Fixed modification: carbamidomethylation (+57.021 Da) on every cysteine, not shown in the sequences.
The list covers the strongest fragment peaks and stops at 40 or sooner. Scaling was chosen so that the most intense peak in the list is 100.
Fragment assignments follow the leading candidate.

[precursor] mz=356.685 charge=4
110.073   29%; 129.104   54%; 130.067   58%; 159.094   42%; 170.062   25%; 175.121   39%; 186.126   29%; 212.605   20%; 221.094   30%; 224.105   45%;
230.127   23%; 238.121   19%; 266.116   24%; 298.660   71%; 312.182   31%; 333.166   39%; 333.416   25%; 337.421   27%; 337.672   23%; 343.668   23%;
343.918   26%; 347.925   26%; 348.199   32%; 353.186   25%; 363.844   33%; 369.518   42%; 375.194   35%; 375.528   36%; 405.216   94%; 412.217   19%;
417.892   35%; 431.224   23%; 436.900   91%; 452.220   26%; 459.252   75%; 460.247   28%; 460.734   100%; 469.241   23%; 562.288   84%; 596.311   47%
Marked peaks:
175.121: y1 +R
312.182: y2 +H
459.252: y3 +F
230.127: y3²⁺
596.311: y4 +H
298.660: y4²⁺
562.288: y8²⁺
375.194: y8³⁺
417.892: y9³⁺ +K
436.900: y10³⁺ +G
460.734: y7-NH3²⁺
186.126: GK internal
110.073: imm H
159.094: imm W
375.528: y8³⁺+i
Best candidate: DGKWQ(deam)IVHFHR
Confidence: 55%
Next best: DGKWQIVHFHR with an M+1 precursor (45%)
The 1 Da shift has two readings: isotope or deamidation.
Protein's organism: Homo sapiens | Observed mass: 1422.711 Da

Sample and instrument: In terms of species, the sample is from Homo sapiens. Proteins were proteolysed with trypsin. Fragment ions were generated by HCD.